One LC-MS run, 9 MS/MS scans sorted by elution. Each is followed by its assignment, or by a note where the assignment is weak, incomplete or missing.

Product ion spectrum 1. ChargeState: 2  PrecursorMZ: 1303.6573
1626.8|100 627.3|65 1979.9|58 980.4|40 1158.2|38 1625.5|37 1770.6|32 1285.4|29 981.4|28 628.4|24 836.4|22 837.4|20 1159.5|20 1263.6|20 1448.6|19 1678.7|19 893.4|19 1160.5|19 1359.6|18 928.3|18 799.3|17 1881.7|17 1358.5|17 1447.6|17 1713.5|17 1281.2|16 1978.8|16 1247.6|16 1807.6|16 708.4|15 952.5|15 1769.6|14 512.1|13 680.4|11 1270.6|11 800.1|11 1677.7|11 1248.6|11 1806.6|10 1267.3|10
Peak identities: 627.3: y5; 799.3: y7; 928.3: y8; 1158.2: y10; 1358.5: y12; 1625.5: y15; 1769.6: y17; 512.1: b4; 708.4: b6; 836.4: b7; 893.4: b8; 980.4: b9; 1247.6: b12; 1447.6: b14; 1677.7: b16; 1806.6: b17; 1978.8: b19; 1270.6: y11-NH3; 1979.9: y19-NH3; 680.4: a6; 952.5: a9; 628.4: y5 iso1; 800.1: y7 iso1; 981.4: b9 iso1; 1248.6: b12 iso1; 1359.6: y12 iso1
What it could be:
#1 (+229.16)-GPAGPVQGSPGLAETEEGDVQPQR isolated at M+1 | 90%

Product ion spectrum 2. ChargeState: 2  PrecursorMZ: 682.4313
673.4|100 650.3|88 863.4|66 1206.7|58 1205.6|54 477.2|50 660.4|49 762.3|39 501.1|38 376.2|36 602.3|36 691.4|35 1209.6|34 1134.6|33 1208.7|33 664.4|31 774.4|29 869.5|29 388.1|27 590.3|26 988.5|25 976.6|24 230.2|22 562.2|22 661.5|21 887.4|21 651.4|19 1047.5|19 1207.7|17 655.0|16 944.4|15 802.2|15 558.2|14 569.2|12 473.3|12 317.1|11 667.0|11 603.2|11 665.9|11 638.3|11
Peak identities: 376.2: y1; 477.2: y2; 590.3: y3; 691.4: y4; 762.3: y5; 863.4: y6; 976.6: y7; 1047.5: y8; 317.1: b1; 388.1: b2; 501.1: b3; 602.3: b4; 774.4: b6; 887.4: b7; 988.5: b8; 869.5: b7-H2O; 473.3: a3; 603.2: b4 iso1
What it could be:
#1 (+229.16)-SALTATITK(+229.16) | 99%

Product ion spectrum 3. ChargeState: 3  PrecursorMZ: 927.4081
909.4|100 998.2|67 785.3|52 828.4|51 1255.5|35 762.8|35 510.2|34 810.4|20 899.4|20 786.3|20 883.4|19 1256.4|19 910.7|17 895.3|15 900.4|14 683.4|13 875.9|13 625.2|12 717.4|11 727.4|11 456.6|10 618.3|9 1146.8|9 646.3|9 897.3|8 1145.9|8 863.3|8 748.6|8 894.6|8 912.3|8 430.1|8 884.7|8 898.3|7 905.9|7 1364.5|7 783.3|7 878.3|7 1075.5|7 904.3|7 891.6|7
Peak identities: 785.3: y6; 1255.5: y10; 646.3: b4; 783.3: b5; 912.3: b6; 456.6: b6 2+; 1075.5: b7; 1364.5: b9; 762.8: b10 2+; 875.9: b12 2+; 998.2: b14 2+; 1145.9: b17 2+; 883.4: y7-NH3; 618.3: b8 2+ or a4; 786.3: y6 iso1; 1256.4: y10 iso1
What it could be:
#1 (+229.16)-GPVYHEYC(+57.02)EC(+57.02)PEEDPQAWQR isolated at M+1 | 99%

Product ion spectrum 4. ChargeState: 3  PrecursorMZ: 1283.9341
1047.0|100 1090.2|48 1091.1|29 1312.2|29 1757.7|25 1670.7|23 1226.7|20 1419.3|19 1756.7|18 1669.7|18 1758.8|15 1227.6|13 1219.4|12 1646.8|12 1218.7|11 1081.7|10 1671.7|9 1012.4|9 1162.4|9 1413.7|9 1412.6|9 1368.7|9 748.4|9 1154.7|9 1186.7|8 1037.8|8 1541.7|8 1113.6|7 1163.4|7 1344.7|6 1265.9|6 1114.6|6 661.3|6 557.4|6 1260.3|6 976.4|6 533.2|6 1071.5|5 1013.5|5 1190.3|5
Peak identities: 533.2: y4; 661.3: y6; 748.4: y7; 976.4: y9; 1162.4: y11; 1090.2: y21 2+; 1154.7: y22 2+; 1190.3: y23 2+; 1218.7: y24 2+; 1012.4: b8; 1113.6: b9; 1226.7: b10; 1412.6: b12; 1669.7: b15; 1756.7: b16; 1541.7: b29-H2O 2+; 1037.8: y20-NH3 2+ or y20-H2O 2+; 1013.5: b8 iso1; 1114.6: b9 iso1; 1163.4: y11 iso1; 1227.6: b10 iso1; 1413.7: b12 iso1; 1670.7: b15 iso1
What it could be:
#1 (+229.16)-QAQPSASLTLGEGAESPGSGQSC(+57.02)QQGEDLSGATQER isolated at M+2 | 80%

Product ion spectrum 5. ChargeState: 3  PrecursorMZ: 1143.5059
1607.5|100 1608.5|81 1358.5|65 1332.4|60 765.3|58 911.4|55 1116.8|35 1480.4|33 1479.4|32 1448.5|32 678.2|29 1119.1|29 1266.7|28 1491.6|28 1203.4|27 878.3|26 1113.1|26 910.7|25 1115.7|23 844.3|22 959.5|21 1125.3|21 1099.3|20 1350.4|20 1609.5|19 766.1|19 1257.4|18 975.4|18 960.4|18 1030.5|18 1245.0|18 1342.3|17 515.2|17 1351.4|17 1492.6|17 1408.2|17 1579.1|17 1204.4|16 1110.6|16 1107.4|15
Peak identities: 515.2: y4; 678.2: y5; 765.3: y6; 878.3: y7; 1257.4: y10; 1491.6: y12; 911.4: y15 2+; 975.4: y16 2+; 1113.1: y18 2+; 1342.3: y22 2+; 844.3: b6; 1203.4: b9; 1350.4: b10; 1479.4: b11; 1607.5: b12; 1579.1: b25 2+; 1030.5: y17-H2O 2+; 1332.4: b21 2+ or b10-H2O; 766.1: y6 iso1; 1204.4: b9 iso1; 1351.4: b10 iso1; 1480.4: b11 iso1; 1492.6: y12 iso1; 1608.5: b12 iso1
What it could be:
#1 (+229.16)-AEEADVDDEFEQPTMSFESYLSYDQPR isolated at M+1 | 98%

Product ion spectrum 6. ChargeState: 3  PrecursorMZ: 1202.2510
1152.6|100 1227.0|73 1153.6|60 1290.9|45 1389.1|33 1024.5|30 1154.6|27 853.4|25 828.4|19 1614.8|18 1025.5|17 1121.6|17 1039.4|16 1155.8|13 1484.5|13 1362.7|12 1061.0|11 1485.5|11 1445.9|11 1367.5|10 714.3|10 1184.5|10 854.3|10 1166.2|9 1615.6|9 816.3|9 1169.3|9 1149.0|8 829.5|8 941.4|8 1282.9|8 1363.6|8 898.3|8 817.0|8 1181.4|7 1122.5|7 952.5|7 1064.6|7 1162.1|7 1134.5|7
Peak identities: 853.4: y5; 952.5: y6; 1039.4: y7; 1484.5: y11; 816.3: y12 2+; 898.3: y13 2+; 941.4: y14 2+; 1064.6: y16 2+; 1121.6: y17 2+; 1227.0: y19 2+; 1290.9: y20 2+; 1389.1: y22 2+; 1445.9: y23 2+; 828.4: b5; 1024.5: b7; 1152.6: b8; 1362.7: b10; 1061.0: b16 2+; 1282.9: b20 2+; 1134.5: b8-H2O; 714.3: y10 2+ or b4; 829.5: b5 iso1; 854.3: y5 iso1; 1025.5: b7 iso1; 1153.6: b8 iso1; 1363.6: b10 iso1; 1485.5: y11 iso1
What it could be:
#1 (+229.16)-ELLENPVQPINDMSYFGC(+57.02)LDSVM(+15.99)ENSK(+229.16) isolated at M+1 | 95%

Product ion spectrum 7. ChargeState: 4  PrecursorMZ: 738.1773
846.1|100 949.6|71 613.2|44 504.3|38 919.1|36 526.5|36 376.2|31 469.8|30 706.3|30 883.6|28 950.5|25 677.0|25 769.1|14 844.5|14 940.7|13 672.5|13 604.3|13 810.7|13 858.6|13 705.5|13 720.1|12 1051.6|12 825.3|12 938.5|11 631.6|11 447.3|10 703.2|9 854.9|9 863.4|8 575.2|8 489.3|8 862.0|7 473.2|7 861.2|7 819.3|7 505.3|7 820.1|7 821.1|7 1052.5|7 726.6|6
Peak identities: 376.2: y1; 489.3: y2; 604.3: y3; 863.4: y5; 844.5: y13 2+; 949.6: y15 2+; 825.3: b6; 938.5: b7; 469.8: b7 2+; 1051.6: b8; 631.6: b10 2+; 1052.5: b8 iso1
What it could be:
#1 (+229.16)-IQAPSVILPLPGQSVDQLC(+57.02)VDLK(+229.16) isolated at M+1 | 90%

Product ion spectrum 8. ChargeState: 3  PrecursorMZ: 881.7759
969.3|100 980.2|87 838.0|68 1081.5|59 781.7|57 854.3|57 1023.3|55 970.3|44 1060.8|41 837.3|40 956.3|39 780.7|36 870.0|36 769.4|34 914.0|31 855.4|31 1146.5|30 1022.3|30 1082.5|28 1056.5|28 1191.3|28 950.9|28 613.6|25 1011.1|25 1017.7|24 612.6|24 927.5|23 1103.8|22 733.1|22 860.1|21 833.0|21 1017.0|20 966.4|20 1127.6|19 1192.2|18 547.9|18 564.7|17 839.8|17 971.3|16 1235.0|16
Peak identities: 854.3: y7; 969.3: y8; 927.5: b6; 1056.5: b7; 1127.6: b8; 780.7: b12 2+; 837.3: b13 2+; 1081.5: b17 2+; 1191.3: b19 2+; 1235.0: b20 2+; 855.4: y7 iso1; 970.3: y8 iso1
What it could be:
#1 (+229.16)-FPLNLLEAC(+57.02)SGEIDPQFGYSR isolated at M+1 | 90%

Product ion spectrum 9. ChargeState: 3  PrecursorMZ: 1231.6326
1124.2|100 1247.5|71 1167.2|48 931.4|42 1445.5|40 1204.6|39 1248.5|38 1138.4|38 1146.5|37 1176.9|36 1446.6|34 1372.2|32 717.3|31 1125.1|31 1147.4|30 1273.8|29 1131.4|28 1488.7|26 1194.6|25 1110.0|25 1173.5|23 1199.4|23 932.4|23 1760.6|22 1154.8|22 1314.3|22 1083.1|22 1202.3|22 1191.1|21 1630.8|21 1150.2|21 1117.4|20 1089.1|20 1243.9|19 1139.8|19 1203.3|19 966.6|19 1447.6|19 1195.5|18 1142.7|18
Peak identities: 717.3: y6; 931.4: y8; 1117.4: y10; 966.6: y17 2+; 1124.2: y20 2+; 1273.8: y23 2+; 1146.5: b8; 1247.5: b9; 1167.2: b19 2+; 1488.7: b25 2+; 1630.8: b28 2+; 1372.2: b23-H2O 2+; 932.4: y8 iso1; 1147.4: b8 iso1; 1248.5: b9 iso1
What it could be:
#1 (+229.16)-AETPIEEFTPTPAFPALQYLESVDVEGVAWR isolated at M+1 | 60%

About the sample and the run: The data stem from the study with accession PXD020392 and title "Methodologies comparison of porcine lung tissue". This sample is of Sus scrofa domesticus origin. Sample details: material: lung tissue; tmt mix: control and hydrogen sulfide inhalation lung samples; fraction: fraction 4. Peptides were produced with trypsin as the protease. Instrument: Orbitrap Fusion Lumos, CID. Low-resolution MS/MS; allow 0.5 m/z on fragment masses.